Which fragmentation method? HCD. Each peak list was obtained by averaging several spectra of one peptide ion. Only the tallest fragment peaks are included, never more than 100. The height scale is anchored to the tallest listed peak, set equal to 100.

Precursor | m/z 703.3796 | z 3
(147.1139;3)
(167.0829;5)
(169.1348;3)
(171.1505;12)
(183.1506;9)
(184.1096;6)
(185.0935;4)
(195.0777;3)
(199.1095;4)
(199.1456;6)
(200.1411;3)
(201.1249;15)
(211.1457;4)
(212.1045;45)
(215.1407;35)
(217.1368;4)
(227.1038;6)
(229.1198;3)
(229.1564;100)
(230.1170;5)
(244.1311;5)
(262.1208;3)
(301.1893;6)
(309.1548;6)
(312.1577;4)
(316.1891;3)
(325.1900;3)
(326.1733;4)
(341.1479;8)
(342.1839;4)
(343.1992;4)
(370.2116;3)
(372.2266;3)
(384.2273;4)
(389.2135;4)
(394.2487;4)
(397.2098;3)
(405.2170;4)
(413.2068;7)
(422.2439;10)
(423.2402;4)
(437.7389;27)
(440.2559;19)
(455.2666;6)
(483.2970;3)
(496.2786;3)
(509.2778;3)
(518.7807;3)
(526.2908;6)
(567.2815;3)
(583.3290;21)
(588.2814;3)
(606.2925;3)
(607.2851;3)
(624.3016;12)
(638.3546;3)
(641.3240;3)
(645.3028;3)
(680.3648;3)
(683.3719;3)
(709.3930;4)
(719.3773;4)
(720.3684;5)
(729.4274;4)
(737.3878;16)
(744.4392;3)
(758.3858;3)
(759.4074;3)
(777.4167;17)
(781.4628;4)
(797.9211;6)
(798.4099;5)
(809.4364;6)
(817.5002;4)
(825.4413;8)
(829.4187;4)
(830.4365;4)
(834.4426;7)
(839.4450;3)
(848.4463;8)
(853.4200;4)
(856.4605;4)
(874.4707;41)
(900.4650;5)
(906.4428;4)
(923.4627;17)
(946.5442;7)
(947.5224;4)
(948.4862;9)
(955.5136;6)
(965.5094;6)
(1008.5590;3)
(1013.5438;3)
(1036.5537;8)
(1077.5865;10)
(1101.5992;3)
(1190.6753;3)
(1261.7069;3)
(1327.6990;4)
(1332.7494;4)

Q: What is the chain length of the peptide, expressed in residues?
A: Residues: 19.

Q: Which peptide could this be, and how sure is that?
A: QTFNTAIAAIMELMNKLAK
Confidence: 0.99

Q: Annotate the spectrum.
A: 147.1139 = y1 | 817.5002 = y7 | 946.5442 = y8 | 1077.5865 = y9 | 1190.6753 = y10 | 1261.7069 = y11 | 1332.7494 = y12 | 230.1170 = b2 | 200.1411 = y2-H2O | 201.1249 = y2-NH3 | 212.1045 = b2-H2O | 645.3028 = b6-H2O | 758.3858 = b7-H2O | 829.4187 = b8-H2O | 900.4650 = b9-H2O | 1013.5438 = b10-H2O

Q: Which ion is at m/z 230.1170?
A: The identity of the m/z 230.1170 peak is b2: the first 2 residues (QT), charge 1+.

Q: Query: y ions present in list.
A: y1, y7, y8, y9, y10, y11 and y12.

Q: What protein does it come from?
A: Leucine--tRNA ligase (leuS, P07813), residues 720 to 738.

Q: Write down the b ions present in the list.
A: b2.